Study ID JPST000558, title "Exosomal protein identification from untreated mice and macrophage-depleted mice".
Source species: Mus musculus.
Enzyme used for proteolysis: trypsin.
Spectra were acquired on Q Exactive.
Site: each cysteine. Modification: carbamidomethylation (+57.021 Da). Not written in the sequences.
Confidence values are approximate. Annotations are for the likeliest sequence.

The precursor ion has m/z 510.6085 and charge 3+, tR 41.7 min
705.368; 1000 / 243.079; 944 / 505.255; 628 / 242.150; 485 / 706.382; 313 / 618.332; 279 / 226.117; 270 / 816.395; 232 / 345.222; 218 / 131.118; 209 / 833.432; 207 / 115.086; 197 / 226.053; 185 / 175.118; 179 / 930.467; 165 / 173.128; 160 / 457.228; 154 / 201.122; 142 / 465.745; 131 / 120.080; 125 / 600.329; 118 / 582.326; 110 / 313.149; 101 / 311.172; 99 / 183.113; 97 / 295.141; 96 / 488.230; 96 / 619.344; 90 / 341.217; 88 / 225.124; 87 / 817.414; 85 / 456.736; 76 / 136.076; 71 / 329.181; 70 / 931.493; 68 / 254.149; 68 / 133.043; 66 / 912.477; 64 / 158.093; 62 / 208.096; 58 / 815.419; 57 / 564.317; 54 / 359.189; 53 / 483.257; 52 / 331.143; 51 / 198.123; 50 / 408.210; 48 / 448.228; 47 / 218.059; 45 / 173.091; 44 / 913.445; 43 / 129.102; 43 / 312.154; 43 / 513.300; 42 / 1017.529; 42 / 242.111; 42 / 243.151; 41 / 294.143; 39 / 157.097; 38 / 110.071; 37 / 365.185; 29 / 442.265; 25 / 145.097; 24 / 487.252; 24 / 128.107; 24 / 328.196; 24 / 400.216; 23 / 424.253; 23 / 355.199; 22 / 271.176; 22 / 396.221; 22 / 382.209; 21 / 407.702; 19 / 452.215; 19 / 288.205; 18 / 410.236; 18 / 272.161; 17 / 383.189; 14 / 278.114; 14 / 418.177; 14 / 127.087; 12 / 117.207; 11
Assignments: y(1) +R at 175.118, y(2) +L at 288.205, y(3) +G at 345.222, y(4) +C at 505.255, y(5) +L at 618.332, y(6) +S at 705.368, y(7) +Q at 833.432, y(8) +P at 930.467, y(8)++ at 465.745, y(9) +S at 1017.529, b(2) +LQ at 242.150, b(3) +V at 341.217, b(4) +T at 442.265, b(5) +A at 513.300, b(6) +S at 600.329, b(9) +PQS at 912.477, y(1)-NH3 at 158.093, y(2)-NH3 at 271.176, y(3)-NH3 at 328.196, y(4)-NH3 at 488.230, y(7)-H2O at 815.419, y(7)-NH3 at 816.395, y(7)-H2O++ at 408.210, y(8)-NH3 at 913.445, y(8)-H2O++ at 456.736, y(8)-NH3++ at 457.228, b(2)-NH3 at 225.124, b(4)-H2O at 424.253, b(6)-H2O at 582.326, int TA-CO at 145.097, int TA at 173.091, int VT-CO at 173.128, int VT-H2O at 183.113, int PQ-CO at 198.123, int VT at 201.122, int CG at 218.059, int PQ at 226.117, int VTA-H2O at 254.149, int VTA at 272.161, int SPQ-H2O at 295.141, int QVT-H2O at 311.172, int SPQ at 313.149, int QVT at 329.181, int LCG at 331.143, int VTAS at 359.189, int QVTA at 400.216, int SLCG at 418.177, immonium C(cam) at 133.043
Sequence: LQVTASPQSLCGLR, firm, 99%
PTMs: only the fixed ones; Intensity explained: 67%; Backbone bonds with an ion: 12 of 13; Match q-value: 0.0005; Neutral mass: 1528.804 Da; Order taken from the database: L1-Q2